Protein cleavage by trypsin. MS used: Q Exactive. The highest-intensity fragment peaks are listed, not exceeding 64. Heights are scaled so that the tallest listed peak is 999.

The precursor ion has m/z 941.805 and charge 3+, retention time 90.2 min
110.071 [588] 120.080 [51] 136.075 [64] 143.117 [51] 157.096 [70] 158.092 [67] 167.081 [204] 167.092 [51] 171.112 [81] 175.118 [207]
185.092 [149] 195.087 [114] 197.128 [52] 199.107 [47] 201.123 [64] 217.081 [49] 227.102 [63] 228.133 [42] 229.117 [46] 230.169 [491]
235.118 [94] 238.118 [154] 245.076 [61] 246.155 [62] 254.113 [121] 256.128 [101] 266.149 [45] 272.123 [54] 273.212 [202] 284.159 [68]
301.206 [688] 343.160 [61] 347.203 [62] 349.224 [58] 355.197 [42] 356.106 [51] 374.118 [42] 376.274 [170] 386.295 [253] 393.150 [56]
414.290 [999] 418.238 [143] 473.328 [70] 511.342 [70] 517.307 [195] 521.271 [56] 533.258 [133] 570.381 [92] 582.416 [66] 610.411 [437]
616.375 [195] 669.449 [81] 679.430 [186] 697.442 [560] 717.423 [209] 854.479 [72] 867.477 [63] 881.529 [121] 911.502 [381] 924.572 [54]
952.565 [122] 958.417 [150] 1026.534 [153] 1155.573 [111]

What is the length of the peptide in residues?
Length: 25 residues.

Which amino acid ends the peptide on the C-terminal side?
Arginine, i.e. R.

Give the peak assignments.
y1 at 175.118, y2 at 246.155, y3 at 347.203, y4 at 418.238, y5 at 517.307, y6 at 616.375, y7 at 717.423, y8 at 854.479, y9 at 911.502, y10 at 1026.534, y11 at 1155.573, b1 at 301.206, b2 at 414.290, b3 at 511.342, b4 at 610.411, b5 at 697.442, b7 at 881.529, b8 at 952.565, y1-NH3 at 158.092, b5-H2O at 679.430, a1 at 273.212, a2 at 386.295, a4 at 582.416, a5 at 669.449, a8 at 924.572, internal AV-CO at 143.117, internal SP-CO at 157.096, internal SP-H2O at 167.081, internal GH-CO at 167.092, internal AV at 171.112, internal SP at 185.092, internal GH at 195.087, internal PV at 197.128, internal TV at 201.123, internal ED-CO at 217.081, internal VE at 229.117, internal PSA-H2O at 238.118, internal ED at 245.076, internal SPS-H2O at 254.113, internal PSA at 256.128, internal PVS-H2O at 266.149, internal SPS at 272.123, internal PVS at 284.159, internal SPSA at 343.160, internal PSAV at 355.197, internal EED-H2O at 356.106, internal EED at 374.118, H immonium at 110.071, intact tag at 230.169

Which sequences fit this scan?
{"(tmt)-AIPVSPSAVEEDEDEDGHTVVATAR": "90%"}

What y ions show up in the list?
y1, y2, y3, y4, y5, y6, y7, y8, y9, y10 and y11.

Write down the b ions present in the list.
b1, b2, b3, b4, b5, b7 and b8.

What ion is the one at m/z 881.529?
Ion b7 is the peak at m/z 881.529: the first 7 residues (AIPVSPS), charge 1+.

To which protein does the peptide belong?
Tight junction protein 1 (TJP1, Q07157), residues 1613 to 1637.